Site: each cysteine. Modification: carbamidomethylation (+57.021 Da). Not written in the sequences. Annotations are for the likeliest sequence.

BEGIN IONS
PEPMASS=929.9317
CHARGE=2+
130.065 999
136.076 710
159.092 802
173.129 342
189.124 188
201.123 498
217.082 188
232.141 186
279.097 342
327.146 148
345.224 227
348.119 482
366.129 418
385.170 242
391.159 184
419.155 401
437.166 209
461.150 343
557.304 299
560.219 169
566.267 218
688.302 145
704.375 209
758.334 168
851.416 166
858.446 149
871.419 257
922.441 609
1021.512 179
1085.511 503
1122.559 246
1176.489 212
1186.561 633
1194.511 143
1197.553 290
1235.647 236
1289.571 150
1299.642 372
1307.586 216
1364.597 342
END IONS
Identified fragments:
| m/z | ion |
|---|---|
| 232.141 | y2 |
| 345.224 | y3 |
| 557.304 | y5 |
| 704.375 | y6 |
| 851.416 | y7 |
| 922.441 | y8 |
| 1085.511 | y9 |
| 1186.561 | y10 |
| 1299.642 | y11 |
| 217.082 | b2 |
| 461.150 | b4 |
| 560.219 | b5 |
| 858.446 | y8-CH4SO |
| 1021.512 | y9-CH4SO |
| 1122.559 | y10-CH4SO |
| 1235.647 | y11-CH4SO |
| 136.076 | immonium Y |
Best match: SEEDVLTYAM(+15.99)FPDIGR (confidence 99%)
Modified residues: oxidation on M10; Chemical formula: C81H123N19O29S; Calculated monoisotopic mass: 1857.8455 Da; Error: +1.8 ppm; Measured neutral mass: 1857.849 Da; Residues the ladder does not order: S1-E2, E3-D4, P12-D13, G15-R16

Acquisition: Origin (species): Pseudomonas aeruginosa BWHPSA046. Lysate (1 mg/mL) incubated with CyC32yne 200 µM or DMSO overnight; click reaction with desthiobiotin-PEG3-azide; acetone precipitation; streptavidin enrichment; in-gel trypsin digestion; nanoLC-MS/MS on Q Exactive Plus (HCD). Conditions of this sample: strain: PAO1; material: total cell lysate; extract: streptavidin enrichment of desthiobiotin-clicked proteins. Proteolytic enzyme: trypsin. Tandem mass spectra were obtained on Q Exactive Plus. The software merged each recognised isotope cluster into one peak at charge 1.